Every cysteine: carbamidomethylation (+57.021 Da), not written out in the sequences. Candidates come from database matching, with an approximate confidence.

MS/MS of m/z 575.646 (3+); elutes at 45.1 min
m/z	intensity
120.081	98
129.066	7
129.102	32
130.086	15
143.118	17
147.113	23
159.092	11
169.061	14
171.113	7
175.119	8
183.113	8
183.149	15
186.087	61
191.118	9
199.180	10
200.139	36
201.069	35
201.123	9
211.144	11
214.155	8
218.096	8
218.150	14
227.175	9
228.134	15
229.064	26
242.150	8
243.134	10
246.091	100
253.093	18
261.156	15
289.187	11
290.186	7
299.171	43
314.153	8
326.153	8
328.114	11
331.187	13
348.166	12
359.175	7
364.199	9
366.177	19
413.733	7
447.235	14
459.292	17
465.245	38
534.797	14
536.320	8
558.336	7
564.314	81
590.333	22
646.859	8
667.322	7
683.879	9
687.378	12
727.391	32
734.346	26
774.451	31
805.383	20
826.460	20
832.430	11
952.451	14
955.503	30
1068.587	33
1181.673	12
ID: MNIGQILEVHMGLAAK (0.99)
Mods: none; Chemical formula: C75H129N21O21S2; Intensity explained: 43%; Bonds covered: 12 of 15; From protein: DNA-directed RNA polymerase subunit beta (rpoB, B6ENR3); Protein's organism: Aliivibrio salmonicida
Labelled peaks:
ion	m/z
y1	147.11
y2	218.15
y3	289.19
y5	459.29
y6	590.33
y7	727.39
y7^2+	364.20
y8	826.46
y8^2+	413.73
y9	955.50
y10	1068.59
y10^2+	534.80
y11	1181.67
y13^2+	683.88
b2	246.09
b3	359.18
y1-18	129.10
y1-17	130.09
y2-18	200.14
y2-17	201.12
y12-17^2+	646.86
b2-17	229.06
a2	218.10
int GLA	242.15
int IGQ	299.17
Looks chimeric with: HDLVVPLFAGTEWNK, charge 3, m/z 575.97; its peaks: b2 253.09, y2 261.16, b3 366.18, y3 447.24, b4 465.25, b5 564.31, y6 734.35, b7 774.45, y7 805.38, y8 952.45

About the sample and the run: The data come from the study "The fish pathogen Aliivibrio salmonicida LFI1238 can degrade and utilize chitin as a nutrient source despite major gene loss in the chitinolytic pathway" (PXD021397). Source species: Aliivibrio salmonicida LFI1238. Sample conditions: strain: LFI1238; medium: minimal medium with 1% beta-chitin as sole carbon source; time: mid-exponential phase. Peptides were generated by digestion with trypsin. Peptides were fragmented with HCD and the spectra were recorded on Q Exactive.